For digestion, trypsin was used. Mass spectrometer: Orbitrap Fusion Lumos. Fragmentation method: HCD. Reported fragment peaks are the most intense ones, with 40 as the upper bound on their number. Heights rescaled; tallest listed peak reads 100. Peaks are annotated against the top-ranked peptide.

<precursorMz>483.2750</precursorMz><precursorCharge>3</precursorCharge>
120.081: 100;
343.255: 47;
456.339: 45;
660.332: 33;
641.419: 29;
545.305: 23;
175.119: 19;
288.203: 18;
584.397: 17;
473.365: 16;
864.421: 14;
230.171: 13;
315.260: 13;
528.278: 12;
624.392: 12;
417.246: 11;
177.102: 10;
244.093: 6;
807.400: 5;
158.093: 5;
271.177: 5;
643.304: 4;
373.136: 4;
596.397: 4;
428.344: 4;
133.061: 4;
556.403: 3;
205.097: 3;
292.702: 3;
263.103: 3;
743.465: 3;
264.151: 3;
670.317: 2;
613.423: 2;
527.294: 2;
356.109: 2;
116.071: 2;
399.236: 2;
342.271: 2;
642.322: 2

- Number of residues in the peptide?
  It contains 10 residues.

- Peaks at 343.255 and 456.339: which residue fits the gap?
  The residue mass of leucine or isoleucine (L/I) is 113.084, which matches the gap of 113.084.

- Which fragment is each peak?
  175.119 (y1+); 288.203 (y2+); 417.246 (y3+); 545.305 (y4+); 660.332 (y5+); 807.400 (y6+); 864.421 (y7+); 343.255 (b1+); 456.339 (b2+); 584.397 (b3+); 641.419 (b4+); 158.093 (y1-NH3+); 271.177 (y2-NH3+); 399.236 (y3-H2O+); 527.294 (y4-H2O+); 528.278 (y4-NH3+); 264.151 (y4-H2O++); 642.322 (y5-H2O+); 643.304 (y5-NH3+); 624.392 (b4-NH3+); 315.260 (a1+); 428.344 (a2+); 556.403 (a3+); 613.423 (a4+); 177.102 (GF-CO internal); 205.097 (GF internal); 244.093 (DQ internal); 263.103 (FD internal); 373.136 (DQE internal); 120.081 (F immonium); 230.171 (cleaved tag)

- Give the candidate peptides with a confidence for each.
  [TMT6plex]-ILQGFDQELR [99%]

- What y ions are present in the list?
  y1, y2, y3, y4, y5, y6 and y7.

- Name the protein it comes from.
  Glutathione reductase (Synpcc7942_0842, Q31PZ6), residues 201 to 210 (shared; other genes: 1).

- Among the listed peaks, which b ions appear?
  b1, b2, b3 and b4.